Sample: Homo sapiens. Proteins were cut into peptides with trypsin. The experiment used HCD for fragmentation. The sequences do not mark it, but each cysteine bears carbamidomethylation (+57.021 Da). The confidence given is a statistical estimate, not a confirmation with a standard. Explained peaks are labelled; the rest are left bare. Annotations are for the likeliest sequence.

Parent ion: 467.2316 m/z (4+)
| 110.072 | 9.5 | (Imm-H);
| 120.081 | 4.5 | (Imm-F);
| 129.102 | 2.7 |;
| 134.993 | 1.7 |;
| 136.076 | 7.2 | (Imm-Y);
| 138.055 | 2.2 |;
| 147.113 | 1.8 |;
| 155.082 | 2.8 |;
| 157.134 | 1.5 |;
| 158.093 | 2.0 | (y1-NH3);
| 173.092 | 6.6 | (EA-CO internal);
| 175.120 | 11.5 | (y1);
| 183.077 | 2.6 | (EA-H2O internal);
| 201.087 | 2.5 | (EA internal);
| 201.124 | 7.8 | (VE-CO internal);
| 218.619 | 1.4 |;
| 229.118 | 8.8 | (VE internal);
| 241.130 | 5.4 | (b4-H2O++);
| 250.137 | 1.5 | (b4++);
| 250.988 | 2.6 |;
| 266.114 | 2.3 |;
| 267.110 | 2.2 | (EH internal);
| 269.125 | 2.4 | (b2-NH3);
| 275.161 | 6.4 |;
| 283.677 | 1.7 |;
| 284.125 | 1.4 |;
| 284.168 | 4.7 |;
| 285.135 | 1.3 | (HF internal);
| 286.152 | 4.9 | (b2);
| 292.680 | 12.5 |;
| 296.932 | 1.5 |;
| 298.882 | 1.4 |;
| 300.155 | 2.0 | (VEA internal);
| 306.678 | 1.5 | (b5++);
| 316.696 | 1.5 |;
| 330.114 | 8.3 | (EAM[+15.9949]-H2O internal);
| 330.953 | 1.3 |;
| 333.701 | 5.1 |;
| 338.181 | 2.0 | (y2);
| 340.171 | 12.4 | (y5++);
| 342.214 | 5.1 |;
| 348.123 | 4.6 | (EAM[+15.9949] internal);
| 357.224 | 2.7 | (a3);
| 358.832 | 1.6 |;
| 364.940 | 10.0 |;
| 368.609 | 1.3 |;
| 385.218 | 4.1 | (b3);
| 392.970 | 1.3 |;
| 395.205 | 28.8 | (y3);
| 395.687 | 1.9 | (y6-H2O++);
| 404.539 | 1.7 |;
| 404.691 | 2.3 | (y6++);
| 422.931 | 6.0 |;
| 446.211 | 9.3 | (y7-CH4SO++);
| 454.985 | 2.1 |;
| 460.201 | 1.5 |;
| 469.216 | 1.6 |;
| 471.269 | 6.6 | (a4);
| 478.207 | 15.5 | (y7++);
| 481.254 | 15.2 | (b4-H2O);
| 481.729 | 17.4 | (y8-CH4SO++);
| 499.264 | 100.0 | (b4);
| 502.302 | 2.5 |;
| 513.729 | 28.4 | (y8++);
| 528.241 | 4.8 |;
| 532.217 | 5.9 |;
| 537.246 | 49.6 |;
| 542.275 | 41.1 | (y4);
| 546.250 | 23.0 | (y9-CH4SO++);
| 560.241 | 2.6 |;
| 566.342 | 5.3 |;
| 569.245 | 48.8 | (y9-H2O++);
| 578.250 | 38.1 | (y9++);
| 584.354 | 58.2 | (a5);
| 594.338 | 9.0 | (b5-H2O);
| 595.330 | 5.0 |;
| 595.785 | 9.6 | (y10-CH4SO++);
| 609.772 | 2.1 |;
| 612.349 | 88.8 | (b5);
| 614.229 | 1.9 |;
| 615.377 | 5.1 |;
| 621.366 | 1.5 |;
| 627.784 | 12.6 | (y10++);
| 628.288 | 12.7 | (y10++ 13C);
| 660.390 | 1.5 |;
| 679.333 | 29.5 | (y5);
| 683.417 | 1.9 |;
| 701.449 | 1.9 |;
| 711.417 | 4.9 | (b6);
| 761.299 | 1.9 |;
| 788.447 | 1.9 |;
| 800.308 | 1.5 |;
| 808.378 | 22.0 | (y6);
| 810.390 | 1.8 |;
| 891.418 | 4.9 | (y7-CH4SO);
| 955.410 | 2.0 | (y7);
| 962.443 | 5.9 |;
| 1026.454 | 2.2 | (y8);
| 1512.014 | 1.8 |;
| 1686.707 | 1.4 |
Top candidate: ERVNIVEAM[+15.9949]EHFGYR
Posterior probability: 0.99
Not ruled out: none found
Calculated mass: 1864.8890 Da; Intensity explained: 79%; Backbone bonds with an ion: 13 of 14; Measured neutral mass: 1864.897 Da